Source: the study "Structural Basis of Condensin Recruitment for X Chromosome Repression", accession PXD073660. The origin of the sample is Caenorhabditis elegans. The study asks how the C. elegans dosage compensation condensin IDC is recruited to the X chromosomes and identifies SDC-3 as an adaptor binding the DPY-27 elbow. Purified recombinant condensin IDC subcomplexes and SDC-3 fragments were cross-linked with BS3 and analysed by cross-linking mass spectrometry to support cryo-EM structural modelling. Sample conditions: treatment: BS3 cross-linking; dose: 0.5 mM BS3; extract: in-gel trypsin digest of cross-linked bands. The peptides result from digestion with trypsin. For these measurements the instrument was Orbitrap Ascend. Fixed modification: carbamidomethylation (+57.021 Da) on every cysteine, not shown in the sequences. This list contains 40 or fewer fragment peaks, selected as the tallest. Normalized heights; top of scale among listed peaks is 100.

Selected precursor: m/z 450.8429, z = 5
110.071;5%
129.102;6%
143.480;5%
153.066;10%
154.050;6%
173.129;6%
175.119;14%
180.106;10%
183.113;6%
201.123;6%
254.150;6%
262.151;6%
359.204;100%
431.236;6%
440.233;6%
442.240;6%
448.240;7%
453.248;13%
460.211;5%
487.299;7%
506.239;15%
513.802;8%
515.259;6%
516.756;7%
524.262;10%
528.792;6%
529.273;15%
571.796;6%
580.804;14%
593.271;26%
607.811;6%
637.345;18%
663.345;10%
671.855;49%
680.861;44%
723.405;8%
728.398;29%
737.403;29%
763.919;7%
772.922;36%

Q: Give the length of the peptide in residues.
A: Residues: 20.

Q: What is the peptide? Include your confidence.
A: KVHINGCHTLLSLALSM(ox)PSR [0.99]

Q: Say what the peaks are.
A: 175.12 is y1+, 262.15 is y2+, 359.20 is y3+, 180.11 is y3++, 506.24 is y4+, 593.27 is y5+, 524.26 is b9++, 580.80 is b10++, 637.35 is b11++, 680.86 is b12++, 737.40 is b13++, 772.92 is b14++, 442.24 is y4-CH4SO+, 529.27 is y5-CH4SO+, 515.26 is b9-H2O++, 571.80 is b10-H2O++, 671.86 is b12-H2O++, 728.40 is b13-H2O++, 763.92 is b14-H2O++, 173.13 is int. LS-CO, 183.11 is int. LS-H2O, 201.12 is int. LS, 110.07 is Imm-H

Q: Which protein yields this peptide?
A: Condensin complex subunit dpy-26 (dpy-26, G5EGE9), residues 1123 to 1142.

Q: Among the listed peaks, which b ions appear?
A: b9, b10, b11, b12, b13 and b14.

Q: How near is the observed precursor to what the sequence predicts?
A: Calculated m/z 450.8427 implies an error of +0.4 ppm.

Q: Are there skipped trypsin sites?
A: 1 in total, after K1.